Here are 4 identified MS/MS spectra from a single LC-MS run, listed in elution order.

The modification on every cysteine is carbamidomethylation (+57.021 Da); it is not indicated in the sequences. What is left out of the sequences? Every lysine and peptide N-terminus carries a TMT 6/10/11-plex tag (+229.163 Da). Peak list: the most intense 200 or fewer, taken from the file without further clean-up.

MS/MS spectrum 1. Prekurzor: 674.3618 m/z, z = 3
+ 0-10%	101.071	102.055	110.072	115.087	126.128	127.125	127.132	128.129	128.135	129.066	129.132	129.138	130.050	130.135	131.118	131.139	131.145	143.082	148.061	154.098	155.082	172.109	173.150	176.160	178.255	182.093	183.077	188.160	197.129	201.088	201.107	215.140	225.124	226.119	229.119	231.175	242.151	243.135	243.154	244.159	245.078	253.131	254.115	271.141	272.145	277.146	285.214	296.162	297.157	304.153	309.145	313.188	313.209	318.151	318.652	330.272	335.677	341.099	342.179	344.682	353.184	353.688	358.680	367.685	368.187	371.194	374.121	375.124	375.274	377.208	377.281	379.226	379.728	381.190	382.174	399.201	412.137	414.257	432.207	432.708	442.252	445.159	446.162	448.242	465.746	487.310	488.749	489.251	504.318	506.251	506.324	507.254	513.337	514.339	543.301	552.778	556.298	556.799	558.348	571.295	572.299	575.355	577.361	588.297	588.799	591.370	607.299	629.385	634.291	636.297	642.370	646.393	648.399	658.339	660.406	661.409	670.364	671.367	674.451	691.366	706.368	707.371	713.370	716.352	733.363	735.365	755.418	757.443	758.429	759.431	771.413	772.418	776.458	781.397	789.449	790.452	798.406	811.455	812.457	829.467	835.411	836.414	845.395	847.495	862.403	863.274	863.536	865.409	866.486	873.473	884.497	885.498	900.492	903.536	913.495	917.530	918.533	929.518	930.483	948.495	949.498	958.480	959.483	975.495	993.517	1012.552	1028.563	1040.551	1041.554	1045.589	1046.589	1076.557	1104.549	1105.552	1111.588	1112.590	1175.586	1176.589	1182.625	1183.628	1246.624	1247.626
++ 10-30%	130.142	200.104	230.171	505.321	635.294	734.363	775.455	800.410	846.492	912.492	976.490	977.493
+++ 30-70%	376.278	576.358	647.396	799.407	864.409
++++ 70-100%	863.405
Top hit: M[+15.9949]EEVEIQAAQAAEK
Confidence in the match: very strong, 99%
Bond coverage: 13 of 13
Protein match: ATP-dependent protease ATPase subunit HslU (hslU, B8FRG8)
Identified fragments: 376.28 = y1; 505.32 = y2; 576.36 = y3; 647.40 = y4; 775.46 = y5; 846.49 = y6; 917.53 = y7; 1045.59 = y8; 377.21 = b1; 506.25 = b2; 635.29 = b3; 734.36 = b4; 863.41 = b5; 976.49 = b6; 1104.55 = b7; 1175.59 = b8; 1246.62 = b9; 487.31 = y2-H2O; 244.16 = y2-H2O²⁺; 558.35 = y3-H2O; 629.39 = y4-H2O; 757.44 = y5-H2O; 379.23 = y5-H2O²⁺; 829.47 = y6-NH3; 1028.56 = y8-NH3; 442.25 = b2-CH4SO; 571.30 = b3-CH4SO; 670.36 = b4-CH4SO; 716.35 = b4-H2O; 799.41 = b5-CH4SO; 845.40 = b5-H2O; 912.49 = b6-CH4SO; 958.48 = b6-H2O; 1040.55 = b7-CH4SO; 1111.59 = b8-CH4SO; 1182.63 = b9-CH4SO; 607.30 = a3; 706.37 = a4; 835.41 = a5; 948.50 = a6; 1076.56 = a7; 115.09 = int. AA-CO; 143.08 = int. AA; 172.11 = int. QA-CO; 183.08 = int. AE-H2O; 200.10 = int. QA; 201.09 = int. AE; 215.14 = int. EI-CO; 225.12 = int. EI-H2O; 229.12 = int. EV; 242.15 = int. IQ; 243.14 = int. EI; 271.14 = int. QAA; 313.19 = int. IQA; 342.18 = int. AAQA; 353.18 = int. EIQ-H2O; 371.19 = int. EIQ; 399.20 = int. QAAQ; 101.07 = imm(Q); 102.06 = imm(E); 230.17 = whole tag; 126.13 = reporter ion; 127.13 = reporter ion; 127.13 = reporter ion; 128.13 = reporter ion; 128.14 = reporter ion; 129.13 = reporter ion; 129.14 = reporter ion; 130.14 = reporter ion; 130.14 = reporter ion; 131.14 = reporter ion; 131.15 = reporter ion; 201.11 = int. QA 13C; 231.18 = whole tag 13C; 243.15 = int. IQ 13C; 272.15 = int. QAA 13C; 377.28 = y1 13C; 379.73 = y5-H2O²⁺ 13C; 506.32 = y2 13C; 507.25 = b2 13C; 572.30 = b3-CH4SO 13C; 577.36 = y3 13C; 636.30 = b3 13C; 648.40 = y4 13C; 671.37 = b4-CH4SO 13C; 707.37 = a4 13C; 735.37 = b4 13C; 776.46 = y5 13C; 800.41 = b5-CH4SO 13C; 836.41 = a5 13C; 847.50 = y6 13C; 864.41 = b5 13C; 865.41 = b5 13C2; 913.50 = b6-CH4SO 13C; 918.53 = y7 13C; 949.50 = a6 13C; 959.48 = b6-H2O 13C; 977.49 = b6 13C; 1041.55 = b7-CH4SO 13C; 1046.59 = y8 13C; 1105.55 = b7 13C; 1112.59 = b8-CH4SO 13C; 1176.59 = b8 13C; 1183.63 = b9-CH4SO 13C; 1247.63 = b9 13C

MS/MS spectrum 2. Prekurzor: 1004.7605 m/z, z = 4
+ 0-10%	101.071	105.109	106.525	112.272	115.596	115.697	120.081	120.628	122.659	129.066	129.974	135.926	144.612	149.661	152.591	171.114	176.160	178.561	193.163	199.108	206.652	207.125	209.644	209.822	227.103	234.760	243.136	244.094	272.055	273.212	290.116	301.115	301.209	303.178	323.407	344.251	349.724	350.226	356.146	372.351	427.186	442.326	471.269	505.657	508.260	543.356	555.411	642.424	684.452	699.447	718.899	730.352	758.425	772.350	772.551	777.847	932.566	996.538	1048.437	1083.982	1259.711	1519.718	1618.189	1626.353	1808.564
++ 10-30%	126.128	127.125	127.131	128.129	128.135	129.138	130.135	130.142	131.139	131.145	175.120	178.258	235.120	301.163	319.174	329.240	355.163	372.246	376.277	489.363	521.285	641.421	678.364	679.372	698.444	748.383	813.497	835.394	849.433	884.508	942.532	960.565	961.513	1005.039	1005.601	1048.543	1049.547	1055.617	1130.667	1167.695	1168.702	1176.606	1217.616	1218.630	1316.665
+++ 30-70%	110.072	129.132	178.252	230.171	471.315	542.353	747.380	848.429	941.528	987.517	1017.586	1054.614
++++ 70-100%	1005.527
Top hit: AAVAVGADGLLIEVHPHPEEAQSDGM[+15.9949]QSLTPEQFAR
Confidence in the match: strong, 90%
Bond coverage: 17 of 35
Protein match: Phospho-2-dehydro-3-deoxyheptonate aldolase (Dhaf_1152, B8G0Z6)
Identified fragments: 175.12 = y1; 521.29 = y4; 747.38 = y6; 848.43 = y7; 961.51 = y8; 1048.54 = y9; 1176.61 = y10; 301.21 = b1; 372.25 = b2; 471.32 = b3; 542.35 = b4; 641.42 = b5; 698.44 = b6; 884.51 = b8; 941.53 = b9; 1054.61 = b10; 1167.70 = b11; 730.35 = y6-NH3; 1316.67 = y12-CH4SO; 273.21 = a1; 344.25 = a2; 129.07 = int. GA; 171.11 = int. AV; 199.11 = int. TP; 207.13 = int. HP-CO; 227.10 = int. PE; 235.12 = int. HP; 243.14 = int. IE; 244.09 = int. GAD; 301.12 = int. GADG; 355.16 = int. PEQ; 356.15 = int. PEE; 427.19 = int. PEEA; 101.07 = imm(Q); 110.07 = imm(H); 120.08 = imm(F); 230.17 = whole tag; 126.13 = reporter ion; 127.13 = reporter ion; 127.13 = reporter ion; 128.13 = reporter ion; 128.14 = reporter ion; 129.13 = reporter ion; 129.14 = reporter ion; 130.14 = reporter ion; 130.14 = reporter ion; 131.14 = reporter ion; 131.15 = reporter ion; 543.36 = b4 13C; 642.42 = b5 13C; 699.45 = b6 13C; 748.38 = y6 13C; 849.43 = y7 13C; 942.53 = b9 13C; 1049.55 = y9 13C; 1055.62 = b10 13C; 1168.70 = b11 13C

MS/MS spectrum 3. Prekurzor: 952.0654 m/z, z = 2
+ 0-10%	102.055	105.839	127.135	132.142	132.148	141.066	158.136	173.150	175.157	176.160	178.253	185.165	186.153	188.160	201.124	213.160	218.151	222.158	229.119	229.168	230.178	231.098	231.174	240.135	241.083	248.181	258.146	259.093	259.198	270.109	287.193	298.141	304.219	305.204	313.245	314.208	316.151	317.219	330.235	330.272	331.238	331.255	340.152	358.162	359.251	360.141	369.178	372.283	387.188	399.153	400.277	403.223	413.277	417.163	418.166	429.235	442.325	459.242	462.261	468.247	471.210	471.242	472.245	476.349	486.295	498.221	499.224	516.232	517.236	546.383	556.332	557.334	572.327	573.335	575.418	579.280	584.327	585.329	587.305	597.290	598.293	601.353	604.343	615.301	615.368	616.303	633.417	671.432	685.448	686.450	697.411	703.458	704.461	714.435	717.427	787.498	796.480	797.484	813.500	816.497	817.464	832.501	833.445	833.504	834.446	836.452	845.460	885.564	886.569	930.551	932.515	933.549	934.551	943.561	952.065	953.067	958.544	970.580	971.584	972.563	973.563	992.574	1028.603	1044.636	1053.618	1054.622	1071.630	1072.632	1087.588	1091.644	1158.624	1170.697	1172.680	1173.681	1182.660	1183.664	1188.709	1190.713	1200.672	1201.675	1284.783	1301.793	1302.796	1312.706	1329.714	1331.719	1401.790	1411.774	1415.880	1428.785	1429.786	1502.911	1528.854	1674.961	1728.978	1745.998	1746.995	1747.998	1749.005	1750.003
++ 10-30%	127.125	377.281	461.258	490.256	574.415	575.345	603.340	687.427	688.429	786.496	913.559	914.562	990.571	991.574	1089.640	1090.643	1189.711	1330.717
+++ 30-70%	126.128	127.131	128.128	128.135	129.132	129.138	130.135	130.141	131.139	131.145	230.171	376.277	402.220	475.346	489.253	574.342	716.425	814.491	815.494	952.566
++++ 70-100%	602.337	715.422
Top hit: GDSLLVVGTEEVVK
Confidence in the match: very strong, 99%
Bond coverage: 13 of 13
Protein match: Dak phosphatase (Dhaf_3837, B8FS65)
Identified fragments: 376.28 = y1; 475.35 = y2; 574.42 = y3; 703.46 = y4; 832.50 = y5; 933.55 = y6; 990.57 = y7; 1089.64 = y8; 1188.71 = y9; 1301.79 = y10; 287.19 = b1; 402.22 = b2; 489.25 = b3; 602.34 = b4; 715.42 = b5; 814.49 = b6; 913.56 = b7; 970.58 = b8; 1071.63 = b9; 1200.67 = b10; 1329.71 = b11; 1428.79 = b12; 359.25 = y1-NH3; 685.45 = y4-H2O; 972.56 = y7-H2O; 1170.70 = y9-H2O; 471.24 = b3-H2O; 584.33 = b4-H2O; 697.41 = b5-H2O; 796.48 = b6-H2O; 1053.62 = b9-H2O; 1182.66 = b10-H2O; 259.20 = a1; 461.26 = a3; 574.34 = a4; 687.43 = a5; 786.50 = a6; 885.56 = a7; 1172.68 = a10; 943.56 = parent-NH3²⁺; 952.07 = parent²⁺; 185.17 = int. LV-CO; 201.12 = int. SL; 213.16 = int. LV; 229.12 = int. EV; 231.10 = int. TE; 240.14 = int. VGT-H2O; 241.08 = int. EE-H2O; 258.15 = int. VGT; 259.09 = int. EE; 298.14 = int. DSL-H2O; 314.21 = int. SLL; 316.15 = int. DSL; 340.15 = int. EEV-H2O; 358.16 = int. EEV; 360.14 = int. TEE; 387.19 = int. VGTE; 413.28 = int. SLLV; 417.16 = int. GTEE; 429.24 = int. DSLL; 102.06 = imm(E); 230.17 = whole tag; 126.13 = reporter ion; 127.13 = reporter ion; 127.13 = reporter ion; 127.14 = reporter ion; 128.13 = reporter ion; 128.14 = reporter ion; 129.13 = reporter ion; 129.14 = reporter ion; 130.14 = reporter ion; 130.14 = reporter ion; 131.14 = reporter ion; 131.15 = reporter ion; 132.14 = reporter ion 13C; 132.15 = reporter ion 13C; 231.17 = whole tag 13C; 377.28 = y1 13C; 403.22 = b2 13C; 418.17 = int. GTEE 13C; 462.26 = a3 13C; 472.25 = b3-H2O 13C; 476.35 = y2 13C; 490.26 = b3 13C; 575.35 = a4 13C; 575.42 = y3 13C; 585.33 = b4-H2O 13C; 603.34 = b4 13C; 604.34 = b4 13C2; 686.45 = y4-H2O 13C; 688.43 = a5 13C; 704.46 = y4 13C; 716.43 = b5 13C; 717.43 = b5 13C2; 787.50 = a6 13C; 797.48 = b6-H2O 13C; 815.49 = b6 13C; 816.50 = b6 13C2; 833.50 = y5 13C; 886.57 = a7 13C; 914.56 = b7 13C; 934.55 = y6 13C; 971.58 = b8 13C; 973.56 = y7-H2O 13C; 991.57 = y7 13C; 992.57 = y7 13C2; 1054.62 = b9-H2O 13C; 1072.63 = b9 13C; 1090.64 = y8 13C; 1091.64 = y8 13C2; 1173.68 = a10 13C; 1183.66 = b10-H2O 13C

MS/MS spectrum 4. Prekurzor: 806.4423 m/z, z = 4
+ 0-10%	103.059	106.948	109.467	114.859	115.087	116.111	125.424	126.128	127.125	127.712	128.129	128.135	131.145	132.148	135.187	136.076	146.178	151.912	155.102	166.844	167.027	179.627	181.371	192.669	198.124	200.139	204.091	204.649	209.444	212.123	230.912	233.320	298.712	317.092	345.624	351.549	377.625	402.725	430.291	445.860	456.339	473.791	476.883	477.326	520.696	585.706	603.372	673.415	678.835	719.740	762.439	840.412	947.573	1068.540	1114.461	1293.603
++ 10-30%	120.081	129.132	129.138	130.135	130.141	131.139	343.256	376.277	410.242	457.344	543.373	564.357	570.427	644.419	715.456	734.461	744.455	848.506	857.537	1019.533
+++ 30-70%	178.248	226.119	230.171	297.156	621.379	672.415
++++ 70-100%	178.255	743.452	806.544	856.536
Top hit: SLIEAIPQALAETEFVCSSVNIGSTK
Confidence in the match: strong, 90%
Bond coverage: 12 of 25
Protein match: UPF0210 protein Dhaf_1127 (Dhaf_1127, B8FZW3)
Identified fragments: 376.28 = y1; 477.33 = y2; 564.36 = y3; 621.38 = y4; 734.46 = y5; 848.51 = y6; 947.57 = y7; 430.29 = b2; 543.37 = b3; 672.42 = b4; 743.45 = b5; 856.54 = b6; 603.37 = y4-H2O; 644.42 = a4; 715.46 = a5; 198.12 = int. PQ-CO; 226.12 = int. PQ; 297.16 = int. PQA; 410.24 = int. AIPQ; 120.08 = imm(F); 230.17 = whole tag; 126.13 = reporter ion; 127.13 = reporter ion; 128.13 = reporter ion; 128.14 = reporter ion; 129.13 = reporter ion; 129.14 = reporter ion; 130.14 = reporter ion; 130.14 = reporter ion; 131.14 = reporter ion; 131.15 = reporter ion; 673.42 = b4 13C; 744.46 = b5 13C; 857.54 = b6 13C

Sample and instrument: The sample under study is from Desulfitobacterium hafniense DCB-2. The sample: strain: DCB-2; material: cells; extract: OFF-Gel peptide fraction; fraction: 01. The digest was prepared with trypsin. Fragmentation: HCD; instrument: Orbitrap Fusion Lumos.